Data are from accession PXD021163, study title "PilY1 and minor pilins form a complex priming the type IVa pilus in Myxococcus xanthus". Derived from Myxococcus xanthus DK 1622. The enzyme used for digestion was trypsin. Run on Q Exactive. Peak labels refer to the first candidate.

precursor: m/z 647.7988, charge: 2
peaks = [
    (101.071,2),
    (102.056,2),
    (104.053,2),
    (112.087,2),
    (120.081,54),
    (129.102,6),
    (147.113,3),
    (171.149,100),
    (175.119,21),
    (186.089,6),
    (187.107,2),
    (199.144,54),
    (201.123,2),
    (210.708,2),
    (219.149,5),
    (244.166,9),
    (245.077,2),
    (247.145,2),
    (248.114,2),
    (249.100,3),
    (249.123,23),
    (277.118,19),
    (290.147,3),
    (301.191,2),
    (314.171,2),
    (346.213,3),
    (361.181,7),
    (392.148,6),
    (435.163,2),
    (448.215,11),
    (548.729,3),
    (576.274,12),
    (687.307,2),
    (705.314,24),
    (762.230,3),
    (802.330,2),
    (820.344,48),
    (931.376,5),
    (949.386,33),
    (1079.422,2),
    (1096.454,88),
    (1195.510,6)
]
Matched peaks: a_2 at 171.15; y_9 at 1096.45; b_2 at 199.14; imm F at 120.08; y_7 at 820.34; y_8 at 949.39; y_6 at 705.31; int FE-28 at 249.12; y_1 at 175.12; int FE at 277.12; y_5 at 576.27; y_4 at 448.22; y_3 at 361.18; int FED at 392.15; int VF-28 at 219.15; y_8-18 at 931.38; b_3 at 346.21; y_9(2+) at 548.73; int VF at 247.15; int ED at 245.08; y_6-18 at 687.31; imm E at 102.06; y_9-17 at 1079.42; imm Q at 101.07; y_7-18 at 802.33; imm R-17 at 112.09
Candidate peptides:
* VVFEDEQSGER - 99%
Chemical formula: C54H83N15O22 | Theoretical neutral mass: 1293.5837 Da | Share of listed intensity explained: 91% | Precursor neutral mass: 1293.583 Da | Order not shown by the fragments: G9-E10